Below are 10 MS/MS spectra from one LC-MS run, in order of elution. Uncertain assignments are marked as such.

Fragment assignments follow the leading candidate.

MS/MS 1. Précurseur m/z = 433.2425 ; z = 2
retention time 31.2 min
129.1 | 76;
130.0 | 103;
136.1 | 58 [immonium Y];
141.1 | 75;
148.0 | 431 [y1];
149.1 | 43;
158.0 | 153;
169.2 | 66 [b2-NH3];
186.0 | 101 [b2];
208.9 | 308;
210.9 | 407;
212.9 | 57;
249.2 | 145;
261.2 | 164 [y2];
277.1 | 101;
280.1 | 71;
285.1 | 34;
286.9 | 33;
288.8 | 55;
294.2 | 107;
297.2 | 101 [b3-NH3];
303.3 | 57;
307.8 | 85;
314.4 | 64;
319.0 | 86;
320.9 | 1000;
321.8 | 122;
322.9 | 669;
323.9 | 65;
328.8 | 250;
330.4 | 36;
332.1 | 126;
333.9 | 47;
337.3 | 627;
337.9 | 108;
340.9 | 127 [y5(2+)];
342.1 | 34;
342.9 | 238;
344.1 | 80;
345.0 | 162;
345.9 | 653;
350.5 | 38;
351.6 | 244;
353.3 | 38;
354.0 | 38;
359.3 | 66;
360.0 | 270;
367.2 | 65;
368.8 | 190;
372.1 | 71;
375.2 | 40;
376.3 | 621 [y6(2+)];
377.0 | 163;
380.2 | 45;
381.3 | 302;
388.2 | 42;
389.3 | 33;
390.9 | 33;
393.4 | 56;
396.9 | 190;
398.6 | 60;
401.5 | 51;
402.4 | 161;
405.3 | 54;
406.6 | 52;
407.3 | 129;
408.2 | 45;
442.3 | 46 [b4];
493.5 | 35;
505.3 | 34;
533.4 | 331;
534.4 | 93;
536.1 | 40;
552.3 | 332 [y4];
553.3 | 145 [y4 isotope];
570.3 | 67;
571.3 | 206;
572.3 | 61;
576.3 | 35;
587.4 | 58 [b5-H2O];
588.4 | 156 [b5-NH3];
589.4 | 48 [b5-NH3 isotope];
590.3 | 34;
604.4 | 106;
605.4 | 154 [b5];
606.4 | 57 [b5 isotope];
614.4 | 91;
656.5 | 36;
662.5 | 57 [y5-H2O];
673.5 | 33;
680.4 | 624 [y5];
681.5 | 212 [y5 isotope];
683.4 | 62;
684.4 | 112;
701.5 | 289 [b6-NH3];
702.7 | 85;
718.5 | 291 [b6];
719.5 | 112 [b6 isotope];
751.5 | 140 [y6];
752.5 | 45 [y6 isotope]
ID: NAKKYIE (90%)

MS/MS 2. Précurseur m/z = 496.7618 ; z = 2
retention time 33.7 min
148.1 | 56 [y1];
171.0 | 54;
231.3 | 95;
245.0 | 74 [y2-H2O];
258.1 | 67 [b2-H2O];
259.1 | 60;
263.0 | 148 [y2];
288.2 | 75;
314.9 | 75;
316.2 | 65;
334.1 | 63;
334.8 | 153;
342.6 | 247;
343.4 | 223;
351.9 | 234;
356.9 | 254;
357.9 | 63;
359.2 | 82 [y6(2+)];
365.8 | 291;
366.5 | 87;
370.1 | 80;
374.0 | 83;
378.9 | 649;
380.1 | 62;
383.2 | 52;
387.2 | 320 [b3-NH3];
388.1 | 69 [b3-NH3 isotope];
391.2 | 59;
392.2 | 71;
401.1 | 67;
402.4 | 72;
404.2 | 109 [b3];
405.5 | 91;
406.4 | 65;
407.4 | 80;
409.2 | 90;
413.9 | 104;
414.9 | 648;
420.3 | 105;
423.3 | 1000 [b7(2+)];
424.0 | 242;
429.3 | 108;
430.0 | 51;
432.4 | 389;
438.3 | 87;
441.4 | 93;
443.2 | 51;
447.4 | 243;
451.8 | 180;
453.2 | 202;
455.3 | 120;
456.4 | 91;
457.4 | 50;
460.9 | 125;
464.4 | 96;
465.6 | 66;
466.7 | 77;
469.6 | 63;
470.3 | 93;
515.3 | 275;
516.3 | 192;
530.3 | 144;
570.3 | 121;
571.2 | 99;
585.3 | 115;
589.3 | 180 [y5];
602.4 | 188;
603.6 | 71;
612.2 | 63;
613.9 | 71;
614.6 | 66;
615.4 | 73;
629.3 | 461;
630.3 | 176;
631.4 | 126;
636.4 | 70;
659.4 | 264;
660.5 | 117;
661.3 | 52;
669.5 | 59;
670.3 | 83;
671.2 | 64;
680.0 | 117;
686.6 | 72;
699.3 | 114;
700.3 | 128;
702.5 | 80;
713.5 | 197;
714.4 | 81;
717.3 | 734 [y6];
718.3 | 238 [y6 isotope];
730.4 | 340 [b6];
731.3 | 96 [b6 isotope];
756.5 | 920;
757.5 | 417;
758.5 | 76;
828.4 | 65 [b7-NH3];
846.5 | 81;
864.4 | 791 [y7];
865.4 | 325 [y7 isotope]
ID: KFQRAVDE (95%)

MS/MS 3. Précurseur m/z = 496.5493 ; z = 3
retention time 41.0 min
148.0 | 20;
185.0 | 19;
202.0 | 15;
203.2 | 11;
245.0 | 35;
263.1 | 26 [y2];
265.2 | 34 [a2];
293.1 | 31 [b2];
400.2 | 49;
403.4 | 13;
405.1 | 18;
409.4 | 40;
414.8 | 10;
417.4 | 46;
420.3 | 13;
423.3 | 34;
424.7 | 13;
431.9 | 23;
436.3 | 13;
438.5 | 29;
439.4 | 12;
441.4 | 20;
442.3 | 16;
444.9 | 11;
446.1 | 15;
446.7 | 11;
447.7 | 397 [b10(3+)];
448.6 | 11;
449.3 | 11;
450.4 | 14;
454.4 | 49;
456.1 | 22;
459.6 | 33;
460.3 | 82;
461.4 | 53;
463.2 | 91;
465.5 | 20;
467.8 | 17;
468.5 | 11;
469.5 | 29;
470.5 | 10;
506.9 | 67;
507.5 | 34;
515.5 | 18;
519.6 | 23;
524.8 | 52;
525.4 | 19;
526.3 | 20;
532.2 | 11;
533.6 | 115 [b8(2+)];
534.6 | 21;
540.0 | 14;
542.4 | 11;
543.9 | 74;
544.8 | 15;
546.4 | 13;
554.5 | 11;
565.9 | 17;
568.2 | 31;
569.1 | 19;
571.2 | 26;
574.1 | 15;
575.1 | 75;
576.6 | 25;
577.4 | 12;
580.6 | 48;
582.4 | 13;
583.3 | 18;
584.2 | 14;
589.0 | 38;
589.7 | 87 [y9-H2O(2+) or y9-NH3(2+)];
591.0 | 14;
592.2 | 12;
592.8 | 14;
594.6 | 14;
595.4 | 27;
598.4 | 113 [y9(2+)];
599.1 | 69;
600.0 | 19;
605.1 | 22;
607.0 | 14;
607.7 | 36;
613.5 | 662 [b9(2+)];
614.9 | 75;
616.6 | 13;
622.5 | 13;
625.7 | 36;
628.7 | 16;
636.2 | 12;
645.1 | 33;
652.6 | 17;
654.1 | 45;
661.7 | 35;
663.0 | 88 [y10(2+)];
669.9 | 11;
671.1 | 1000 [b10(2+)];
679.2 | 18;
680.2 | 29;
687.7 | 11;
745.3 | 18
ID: YENQRRAFC(cam)DE (95%)

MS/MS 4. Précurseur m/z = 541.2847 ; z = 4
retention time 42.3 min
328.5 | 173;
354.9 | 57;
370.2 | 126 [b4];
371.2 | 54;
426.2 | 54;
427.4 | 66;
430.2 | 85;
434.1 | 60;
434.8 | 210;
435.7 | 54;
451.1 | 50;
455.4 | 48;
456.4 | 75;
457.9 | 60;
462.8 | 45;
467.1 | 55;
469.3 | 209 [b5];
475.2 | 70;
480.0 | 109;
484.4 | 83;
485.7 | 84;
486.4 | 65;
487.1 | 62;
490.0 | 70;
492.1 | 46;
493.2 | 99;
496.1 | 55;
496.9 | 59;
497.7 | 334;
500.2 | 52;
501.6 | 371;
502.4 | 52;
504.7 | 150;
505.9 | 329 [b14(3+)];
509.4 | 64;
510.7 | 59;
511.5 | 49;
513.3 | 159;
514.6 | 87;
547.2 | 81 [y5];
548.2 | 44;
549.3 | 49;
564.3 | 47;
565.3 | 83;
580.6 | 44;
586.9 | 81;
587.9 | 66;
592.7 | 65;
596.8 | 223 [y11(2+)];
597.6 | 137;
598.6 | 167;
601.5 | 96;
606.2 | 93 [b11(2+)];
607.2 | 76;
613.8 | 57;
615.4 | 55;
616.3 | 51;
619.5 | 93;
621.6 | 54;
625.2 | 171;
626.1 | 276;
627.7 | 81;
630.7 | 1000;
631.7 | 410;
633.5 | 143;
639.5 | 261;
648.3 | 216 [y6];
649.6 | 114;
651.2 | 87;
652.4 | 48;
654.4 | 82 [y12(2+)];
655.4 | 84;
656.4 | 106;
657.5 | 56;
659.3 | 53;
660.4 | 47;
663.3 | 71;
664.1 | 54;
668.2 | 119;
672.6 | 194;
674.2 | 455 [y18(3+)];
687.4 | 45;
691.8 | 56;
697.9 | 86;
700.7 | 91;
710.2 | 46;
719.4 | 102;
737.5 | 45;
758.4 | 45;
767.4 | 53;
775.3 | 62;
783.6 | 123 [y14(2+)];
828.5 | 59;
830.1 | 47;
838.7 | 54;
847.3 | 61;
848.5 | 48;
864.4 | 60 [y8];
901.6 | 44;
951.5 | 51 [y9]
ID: AAKVVKEEDLKSSETGKDVE (99%)

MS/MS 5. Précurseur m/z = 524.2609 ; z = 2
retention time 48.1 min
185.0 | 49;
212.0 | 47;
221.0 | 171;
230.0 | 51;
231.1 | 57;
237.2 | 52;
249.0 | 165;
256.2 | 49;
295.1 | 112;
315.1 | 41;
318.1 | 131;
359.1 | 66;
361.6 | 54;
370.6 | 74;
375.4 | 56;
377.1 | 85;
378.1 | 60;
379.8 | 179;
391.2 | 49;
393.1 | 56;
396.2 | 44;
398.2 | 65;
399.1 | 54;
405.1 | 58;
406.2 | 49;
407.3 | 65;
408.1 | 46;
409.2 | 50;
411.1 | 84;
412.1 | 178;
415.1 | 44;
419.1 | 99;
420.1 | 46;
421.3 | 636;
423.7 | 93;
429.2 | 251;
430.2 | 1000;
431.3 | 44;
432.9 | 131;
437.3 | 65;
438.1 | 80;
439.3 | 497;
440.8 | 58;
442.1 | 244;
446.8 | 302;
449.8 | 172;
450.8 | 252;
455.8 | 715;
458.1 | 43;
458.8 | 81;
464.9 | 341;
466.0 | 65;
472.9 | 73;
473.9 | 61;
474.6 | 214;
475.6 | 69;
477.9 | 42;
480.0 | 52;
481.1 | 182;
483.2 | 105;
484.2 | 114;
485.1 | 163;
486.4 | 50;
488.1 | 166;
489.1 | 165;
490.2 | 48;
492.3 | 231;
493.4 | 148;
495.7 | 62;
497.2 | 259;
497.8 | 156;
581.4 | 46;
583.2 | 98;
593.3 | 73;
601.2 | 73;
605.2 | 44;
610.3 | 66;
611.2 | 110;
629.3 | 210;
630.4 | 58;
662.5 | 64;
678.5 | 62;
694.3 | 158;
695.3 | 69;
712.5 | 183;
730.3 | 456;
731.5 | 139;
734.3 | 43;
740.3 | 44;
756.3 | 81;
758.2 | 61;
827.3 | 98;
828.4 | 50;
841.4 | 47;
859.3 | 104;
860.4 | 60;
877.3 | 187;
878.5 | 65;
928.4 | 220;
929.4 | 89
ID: unknown

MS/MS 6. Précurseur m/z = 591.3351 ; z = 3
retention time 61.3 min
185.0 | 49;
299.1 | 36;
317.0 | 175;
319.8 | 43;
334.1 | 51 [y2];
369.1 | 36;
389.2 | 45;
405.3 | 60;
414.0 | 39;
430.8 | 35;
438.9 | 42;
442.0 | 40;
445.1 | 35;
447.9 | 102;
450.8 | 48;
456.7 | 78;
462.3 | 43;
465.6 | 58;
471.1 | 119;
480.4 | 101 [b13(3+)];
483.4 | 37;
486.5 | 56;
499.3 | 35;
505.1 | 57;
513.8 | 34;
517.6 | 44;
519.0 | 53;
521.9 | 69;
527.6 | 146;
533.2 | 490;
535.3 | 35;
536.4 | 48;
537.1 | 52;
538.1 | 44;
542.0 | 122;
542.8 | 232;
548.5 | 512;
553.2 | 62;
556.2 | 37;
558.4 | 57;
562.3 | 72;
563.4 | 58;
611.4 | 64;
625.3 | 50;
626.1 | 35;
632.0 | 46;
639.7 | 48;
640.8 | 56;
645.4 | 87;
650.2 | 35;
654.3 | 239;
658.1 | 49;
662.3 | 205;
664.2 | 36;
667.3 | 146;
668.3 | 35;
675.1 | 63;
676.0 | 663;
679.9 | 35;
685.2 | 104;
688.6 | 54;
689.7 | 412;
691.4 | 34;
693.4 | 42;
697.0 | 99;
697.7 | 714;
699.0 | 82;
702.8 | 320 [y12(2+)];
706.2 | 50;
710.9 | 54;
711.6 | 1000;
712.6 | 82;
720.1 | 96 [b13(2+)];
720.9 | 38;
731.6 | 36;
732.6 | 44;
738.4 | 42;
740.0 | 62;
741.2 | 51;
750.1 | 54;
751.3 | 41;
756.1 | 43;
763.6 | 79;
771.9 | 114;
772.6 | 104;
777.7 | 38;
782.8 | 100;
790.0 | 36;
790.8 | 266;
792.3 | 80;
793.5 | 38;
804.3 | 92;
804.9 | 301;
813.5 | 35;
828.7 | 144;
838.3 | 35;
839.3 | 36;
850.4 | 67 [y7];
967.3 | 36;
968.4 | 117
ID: VLRLRGNISRTTAWE (55%) / none of these (45%)

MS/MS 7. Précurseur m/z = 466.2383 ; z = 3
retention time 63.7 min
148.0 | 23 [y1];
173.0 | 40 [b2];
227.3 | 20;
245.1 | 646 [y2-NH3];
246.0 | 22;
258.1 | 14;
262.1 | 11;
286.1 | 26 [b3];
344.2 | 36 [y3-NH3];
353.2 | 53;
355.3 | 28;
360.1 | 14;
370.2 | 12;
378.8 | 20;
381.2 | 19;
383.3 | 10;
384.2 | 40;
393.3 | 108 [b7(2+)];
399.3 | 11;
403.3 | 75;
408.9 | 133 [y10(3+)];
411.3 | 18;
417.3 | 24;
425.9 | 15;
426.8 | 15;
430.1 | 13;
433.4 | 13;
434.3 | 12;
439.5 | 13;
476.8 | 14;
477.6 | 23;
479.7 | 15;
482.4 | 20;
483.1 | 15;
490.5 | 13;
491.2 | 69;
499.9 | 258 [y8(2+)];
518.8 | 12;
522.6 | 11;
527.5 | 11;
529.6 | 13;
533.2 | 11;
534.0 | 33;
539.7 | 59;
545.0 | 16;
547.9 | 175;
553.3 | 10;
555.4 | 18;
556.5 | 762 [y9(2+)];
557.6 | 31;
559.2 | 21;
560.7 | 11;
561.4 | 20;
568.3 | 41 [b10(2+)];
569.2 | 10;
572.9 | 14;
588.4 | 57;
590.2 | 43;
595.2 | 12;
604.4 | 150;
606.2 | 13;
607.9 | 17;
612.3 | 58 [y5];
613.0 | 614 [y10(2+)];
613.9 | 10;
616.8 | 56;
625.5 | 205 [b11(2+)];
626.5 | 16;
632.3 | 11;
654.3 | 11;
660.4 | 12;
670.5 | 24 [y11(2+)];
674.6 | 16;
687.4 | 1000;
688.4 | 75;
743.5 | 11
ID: GDIIRVMNHVNE (99%)

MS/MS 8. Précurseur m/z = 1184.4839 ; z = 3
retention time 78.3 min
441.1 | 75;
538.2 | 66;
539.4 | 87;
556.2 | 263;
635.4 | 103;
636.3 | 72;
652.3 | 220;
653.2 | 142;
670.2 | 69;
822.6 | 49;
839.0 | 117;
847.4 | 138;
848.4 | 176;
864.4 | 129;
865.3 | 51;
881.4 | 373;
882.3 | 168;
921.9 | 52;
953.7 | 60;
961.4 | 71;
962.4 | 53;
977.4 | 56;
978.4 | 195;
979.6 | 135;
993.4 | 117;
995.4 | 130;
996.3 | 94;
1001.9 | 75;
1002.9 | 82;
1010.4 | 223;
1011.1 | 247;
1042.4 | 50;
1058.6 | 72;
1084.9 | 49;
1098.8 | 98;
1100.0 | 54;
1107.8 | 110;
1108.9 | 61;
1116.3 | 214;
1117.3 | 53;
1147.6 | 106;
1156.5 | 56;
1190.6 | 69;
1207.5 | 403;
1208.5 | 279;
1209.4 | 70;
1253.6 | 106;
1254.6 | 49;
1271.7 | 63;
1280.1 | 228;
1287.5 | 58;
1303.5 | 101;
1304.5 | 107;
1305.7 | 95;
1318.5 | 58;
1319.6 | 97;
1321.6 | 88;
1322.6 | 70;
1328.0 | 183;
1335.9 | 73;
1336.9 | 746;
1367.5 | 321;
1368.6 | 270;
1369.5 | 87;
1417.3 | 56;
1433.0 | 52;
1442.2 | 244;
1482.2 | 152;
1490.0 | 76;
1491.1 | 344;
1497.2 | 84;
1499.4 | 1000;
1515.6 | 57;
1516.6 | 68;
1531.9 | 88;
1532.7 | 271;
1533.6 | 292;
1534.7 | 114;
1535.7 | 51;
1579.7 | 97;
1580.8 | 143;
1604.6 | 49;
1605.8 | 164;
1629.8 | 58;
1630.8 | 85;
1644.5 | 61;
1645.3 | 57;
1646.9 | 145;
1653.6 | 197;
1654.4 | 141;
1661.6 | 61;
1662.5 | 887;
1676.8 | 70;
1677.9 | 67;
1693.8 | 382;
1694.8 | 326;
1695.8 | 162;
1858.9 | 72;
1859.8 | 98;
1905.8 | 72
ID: not identified

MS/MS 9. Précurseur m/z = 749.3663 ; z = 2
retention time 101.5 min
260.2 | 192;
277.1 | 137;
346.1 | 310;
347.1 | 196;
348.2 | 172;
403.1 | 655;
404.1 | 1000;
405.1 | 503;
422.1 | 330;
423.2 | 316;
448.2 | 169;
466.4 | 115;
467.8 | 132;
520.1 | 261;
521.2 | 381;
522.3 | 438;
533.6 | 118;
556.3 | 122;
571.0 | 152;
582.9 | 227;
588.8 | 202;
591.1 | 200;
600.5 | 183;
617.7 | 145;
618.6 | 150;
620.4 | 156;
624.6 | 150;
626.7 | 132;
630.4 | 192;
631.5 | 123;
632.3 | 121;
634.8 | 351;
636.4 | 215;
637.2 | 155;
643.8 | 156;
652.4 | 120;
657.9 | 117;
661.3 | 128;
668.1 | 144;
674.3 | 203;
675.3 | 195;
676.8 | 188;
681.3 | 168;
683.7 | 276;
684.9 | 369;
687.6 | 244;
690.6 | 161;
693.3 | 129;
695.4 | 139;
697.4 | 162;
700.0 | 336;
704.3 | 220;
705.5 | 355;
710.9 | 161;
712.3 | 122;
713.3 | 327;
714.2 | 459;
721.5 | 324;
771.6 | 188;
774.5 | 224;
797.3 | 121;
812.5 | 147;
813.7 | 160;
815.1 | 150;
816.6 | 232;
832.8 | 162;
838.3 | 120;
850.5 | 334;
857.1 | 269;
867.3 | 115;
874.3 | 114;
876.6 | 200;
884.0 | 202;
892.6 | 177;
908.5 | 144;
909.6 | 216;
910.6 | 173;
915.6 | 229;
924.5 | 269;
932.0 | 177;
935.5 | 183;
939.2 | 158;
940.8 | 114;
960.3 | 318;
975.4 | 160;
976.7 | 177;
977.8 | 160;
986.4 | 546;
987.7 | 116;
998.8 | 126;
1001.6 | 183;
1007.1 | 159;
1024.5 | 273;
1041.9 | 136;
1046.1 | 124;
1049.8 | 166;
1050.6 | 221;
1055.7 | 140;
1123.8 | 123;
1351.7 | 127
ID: unknown

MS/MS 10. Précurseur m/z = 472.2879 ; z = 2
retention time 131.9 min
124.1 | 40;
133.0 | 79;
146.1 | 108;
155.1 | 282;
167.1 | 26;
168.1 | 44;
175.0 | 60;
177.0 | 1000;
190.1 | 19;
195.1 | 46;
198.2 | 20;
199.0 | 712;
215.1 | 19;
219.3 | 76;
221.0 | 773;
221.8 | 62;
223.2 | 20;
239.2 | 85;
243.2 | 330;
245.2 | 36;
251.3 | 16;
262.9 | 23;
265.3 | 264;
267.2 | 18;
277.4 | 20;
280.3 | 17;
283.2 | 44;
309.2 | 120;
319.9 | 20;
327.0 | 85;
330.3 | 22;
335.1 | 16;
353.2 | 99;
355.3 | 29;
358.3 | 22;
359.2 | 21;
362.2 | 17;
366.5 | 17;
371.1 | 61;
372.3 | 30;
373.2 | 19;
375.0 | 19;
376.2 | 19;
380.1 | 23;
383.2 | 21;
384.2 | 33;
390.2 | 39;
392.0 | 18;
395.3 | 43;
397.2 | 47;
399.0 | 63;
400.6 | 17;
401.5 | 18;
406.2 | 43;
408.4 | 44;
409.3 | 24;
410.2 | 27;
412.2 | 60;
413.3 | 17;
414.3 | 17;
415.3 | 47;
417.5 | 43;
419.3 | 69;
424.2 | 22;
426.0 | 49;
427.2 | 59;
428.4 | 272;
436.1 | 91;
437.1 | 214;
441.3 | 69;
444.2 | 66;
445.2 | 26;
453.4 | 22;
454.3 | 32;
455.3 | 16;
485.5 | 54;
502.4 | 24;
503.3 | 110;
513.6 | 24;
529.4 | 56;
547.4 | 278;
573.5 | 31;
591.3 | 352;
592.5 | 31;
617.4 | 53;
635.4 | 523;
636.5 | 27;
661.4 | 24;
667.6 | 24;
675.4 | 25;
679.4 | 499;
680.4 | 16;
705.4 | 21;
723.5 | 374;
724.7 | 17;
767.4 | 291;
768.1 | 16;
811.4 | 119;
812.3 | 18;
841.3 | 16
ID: unassigned

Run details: Taxon: Schizosaccharomyces pombe OY26. Conditions of this sample: strain: oy26; material: whole cell lysate; extract: in-gel digest with GluC. Digestion: Glu-C. The spectra come from LTQ Orbitrap Elite, and fragmentation was by CID. Fragment tolerance: 0.5 m/z.